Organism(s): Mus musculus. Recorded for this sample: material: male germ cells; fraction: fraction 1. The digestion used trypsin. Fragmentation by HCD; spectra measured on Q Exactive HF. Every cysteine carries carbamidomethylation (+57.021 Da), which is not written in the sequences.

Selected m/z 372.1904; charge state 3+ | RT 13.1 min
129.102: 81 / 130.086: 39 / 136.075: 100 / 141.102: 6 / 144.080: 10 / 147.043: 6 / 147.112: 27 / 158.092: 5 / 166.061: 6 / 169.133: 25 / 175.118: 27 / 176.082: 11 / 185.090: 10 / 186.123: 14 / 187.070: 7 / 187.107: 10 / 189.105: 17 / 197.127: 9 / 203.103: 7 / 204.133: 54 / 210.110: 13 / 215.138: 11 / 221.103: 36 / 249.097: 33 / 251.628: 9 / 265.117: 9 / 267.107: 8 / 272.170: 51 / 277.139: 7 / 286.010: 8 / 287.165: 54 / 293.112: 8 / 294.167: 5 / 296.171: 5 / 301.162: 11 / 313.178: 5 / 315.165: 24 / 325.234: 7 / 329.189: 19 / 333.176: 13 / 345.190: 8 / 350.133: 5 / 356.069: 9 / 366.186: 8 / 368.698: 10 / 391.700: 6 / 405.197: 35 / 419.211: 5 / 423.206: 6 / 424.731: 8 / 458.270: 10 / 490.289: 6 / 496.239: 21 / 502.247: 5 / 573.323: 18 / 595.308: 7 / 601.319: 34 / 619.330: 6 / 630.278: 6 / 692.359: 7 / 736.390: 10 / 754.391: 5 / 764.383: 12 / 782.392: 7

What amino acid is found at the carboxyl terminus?
K (lysine).

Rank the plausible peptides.
EHRPVYEGK, probability 99%

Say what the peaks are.
147.112 is y1; 204.133 is y2; 333.176 is y3; 496.239 is y4; 595.308 is y5; 692.359 is y6; 424.731 is y7(2+); 267.107 is b2; 423.206 is b3; 619.330 is b5; 782.392 is b6; 391.700 is b6(2+); 129.102 is y1-H2O; 130.086 is y1-NH3; 186.123 is y2-H2O; 187.107 is y2-NH3; 315.165 is y3-H2O; 249.097 is b2-H2O; 405.197 is b3-H2O; 203.103 is b3-H2O(2+); 502.247 is b4-H2O; 251.628 is b4-H2O(2+); 601.319 is b5-H2O; 301.162 is b5-H2O(2+); 764.383 is b6-H2O; 366.186 is parent-H2O(3+); 169.133 is internal PV-CO; 187.070 is internal EG; 197.127 is internal PV; 265.117 is internal YE-CO; 293.112 is internal YE; 294.167 is internal HR; 350.133 is internal YEG; 490.289 is internal HRPV; 136.075 is imm Y